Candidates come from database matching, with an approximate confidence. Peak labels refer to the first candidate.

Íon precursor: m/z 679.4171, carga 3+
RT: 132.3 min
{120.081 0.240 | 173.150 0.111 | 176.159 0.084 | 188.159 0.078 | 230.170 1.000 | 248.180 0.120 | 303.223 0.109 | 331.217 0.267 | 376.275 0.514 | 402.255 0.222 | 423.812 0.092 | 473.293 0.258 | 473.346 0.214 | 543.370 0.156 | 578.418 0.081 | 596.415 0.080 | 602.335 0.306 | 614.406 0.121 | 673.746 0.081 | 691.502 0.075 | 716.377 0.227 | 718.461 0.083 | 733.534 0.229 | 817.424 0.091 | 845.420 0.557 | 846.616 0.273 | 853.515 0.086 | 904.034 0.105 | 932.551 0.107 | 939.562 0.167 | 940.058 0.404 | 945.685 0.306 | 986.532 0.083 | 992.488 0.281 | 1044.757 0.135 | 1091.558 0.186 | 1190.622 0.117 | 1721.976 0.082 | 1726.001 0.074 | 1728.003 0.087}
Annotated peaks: 230.170 (tag ion), 845.420 (b6), 376.275 (y1), 945.685 (y4), 602.335 (b4), 992.488 (b7), 846.616 (y3), 331.217 (b1), 473.293 (b3), 120.081 (Imm-F), 733.534 (y2), 716.377 (b5), 402.255 (b2), 473.346 (y4^2), 1091.558 (b8), 1044.757 (y5), 1190.622 (b9), 303.223 (a1), 423.812 (y3^2), 817.424 (a6), 853.515 (y11^2), 673.746 (precursor-17^3), 596.415 (y6^2)
Proposed sequence: (tmt)-TAAENEFVVLK(tmt)K(tmt) - confident, 99%
Modified residues: a TMT 6/10/11-plex tag on the N-terminus, a TMT 6/10/11-plex tag on K11 and a TMT 6/10/11-plex tag on K12
Monoisotopic mass: 2035.2286 Da
Mass error: +0.4 ppm
Share of listed intensity explained: 74%
Order not shown by the fragments: none

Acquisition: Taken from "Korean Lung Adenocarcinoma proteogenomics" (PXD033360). Sample origin: Homo sapiens. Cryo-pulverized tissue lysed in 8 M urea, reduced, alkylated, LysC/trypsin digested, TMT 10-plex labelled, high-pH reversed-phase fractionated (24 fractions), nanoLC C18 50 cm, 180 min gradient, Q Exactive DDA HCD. Conditions of this sample: material: lung tissue; clinical group: never-smoker lung adenocarcinoma without EGFR or ALK alteration; extract: tryptic peptides, high-pH reversed-phase fraction, global proteome; fraction: 6. Protein digestion was performed with trypsin. Acquisition details: instrument Q Exactive, fragmentation HCD.